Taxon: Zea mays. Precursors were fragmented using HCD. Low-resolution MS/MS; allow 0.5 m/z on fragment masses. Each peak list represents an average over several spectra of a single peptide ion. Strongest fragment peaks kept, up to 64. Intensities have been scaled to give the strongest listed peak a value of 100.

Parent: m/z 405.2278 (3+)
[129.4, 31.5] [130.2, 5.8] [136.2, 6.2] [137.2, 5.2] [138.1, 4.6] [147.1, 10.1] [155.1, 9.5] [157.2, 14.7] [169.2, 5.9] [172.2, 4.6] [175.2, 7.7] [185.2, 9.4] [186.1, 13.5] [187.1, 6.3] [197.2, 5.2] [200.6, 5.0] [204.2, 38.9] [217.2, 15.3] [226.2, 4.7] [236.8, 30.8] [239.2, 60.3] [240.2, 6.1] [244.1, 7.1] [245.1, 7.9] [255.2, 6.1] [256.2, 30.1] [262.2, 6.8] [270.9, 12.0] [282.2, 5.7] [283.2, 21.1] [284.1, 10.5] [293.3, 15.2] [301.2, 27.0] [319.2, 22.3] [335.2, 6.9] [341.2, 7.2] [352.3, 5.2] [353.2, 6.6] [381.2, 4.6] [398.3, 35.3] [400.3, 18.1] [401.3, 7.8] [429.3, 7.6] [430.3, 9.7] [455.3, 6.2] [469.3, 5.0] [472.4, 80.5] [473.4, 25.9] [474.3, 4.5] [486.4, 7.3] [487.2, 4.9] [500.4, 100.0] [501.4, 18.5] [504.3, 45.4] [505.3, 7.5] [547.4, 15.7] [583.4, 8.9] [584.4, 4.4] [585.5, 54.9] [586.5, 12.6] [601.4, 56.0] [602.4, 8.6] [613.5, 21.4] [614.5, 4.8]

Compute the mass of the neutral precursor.
The expression (m/z − 1.00728) × 3 evaluates to 1212.662 Da.

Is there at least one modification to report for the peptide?
Modifications to report: none.

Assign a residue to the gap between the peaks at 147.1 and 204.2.
That is a gap of 57.1, so it matches glycine (G) (residue mass 57.0).

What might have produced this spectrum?
1. VRPFLPGQDGK [99%]

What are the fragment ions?
147.1	y1
204.2	y2
239.2	b2-17
256.2	b2
301.2	y6^2 or y3-18
319.2	y3
353.2	b3
429.3	y4-18
430.3	y4-17
500.4	b4
501.4	b4 iso1
504.3	y5
505.3	y5 iso1
583.4	y6-18
584.4	y6-18 iso1
601.4	y6
602.4	y6 iso1
613.5	b5
614.5	b5 iso1

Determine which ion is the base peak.
The ion b4 gives the peak at m/z 500.4; it corresponds to the first 4 residues (VRPF), charge 1+.